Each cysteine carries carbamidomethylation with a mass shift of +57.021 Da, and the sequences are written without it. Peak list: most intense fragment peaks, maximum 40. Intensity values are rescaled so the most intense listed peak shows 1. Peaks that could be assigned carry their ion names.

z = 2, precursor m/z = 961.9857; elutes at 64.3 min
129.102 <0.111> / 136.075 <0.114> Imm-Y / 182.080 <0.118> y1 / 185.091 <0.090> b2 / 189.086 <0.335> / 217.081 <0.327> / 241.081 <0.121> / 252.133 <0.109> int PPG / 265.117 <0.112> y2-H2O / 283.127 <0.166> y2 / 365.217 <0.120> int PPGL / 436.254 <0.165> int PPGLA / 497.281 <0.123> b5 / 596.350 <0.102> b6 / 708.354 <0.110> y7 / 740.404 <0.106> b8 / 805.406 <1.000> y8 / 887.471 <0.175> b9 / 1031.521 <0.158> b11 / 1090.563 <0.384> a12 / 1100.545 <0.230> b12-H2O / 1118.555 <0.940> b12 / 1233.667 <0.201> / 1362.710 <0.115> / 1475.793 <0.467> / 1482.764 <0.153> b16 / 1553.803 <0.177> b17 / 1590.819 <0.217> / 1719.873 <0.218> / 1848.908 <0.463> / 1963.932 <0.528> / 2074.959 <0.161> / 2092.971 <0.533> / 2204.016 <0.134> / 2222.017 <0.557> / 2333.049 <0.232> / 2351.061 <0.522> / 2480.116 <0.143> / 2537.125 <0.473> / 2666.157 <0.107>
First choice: (ac)-AAVGRVGSFGSSPPGLASTY
Probability correct: 99%
Mods: acetylation on the N-terminus
Chemical formula: C85H131N23O28
Intensity explained: 44%
Taxon: Mus musculus
Observed mass: 1921.957 Da
Residues the ladder does not order: A1-A2, V3-R5, G7-S8, G10-S11, P14-L16

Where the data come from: The specimen is from Mus musculus. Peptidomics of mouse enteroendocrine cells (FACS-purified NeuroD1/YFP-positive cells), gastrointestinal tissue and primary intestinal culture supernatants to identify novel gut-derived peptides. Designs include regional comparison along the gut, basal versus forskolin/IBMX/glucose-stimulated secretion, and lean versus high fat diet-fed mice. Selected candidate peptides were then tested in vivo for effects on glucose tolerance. Undigested sample; no protease applied. Tandem mass spectra were obtained on Q Exactive.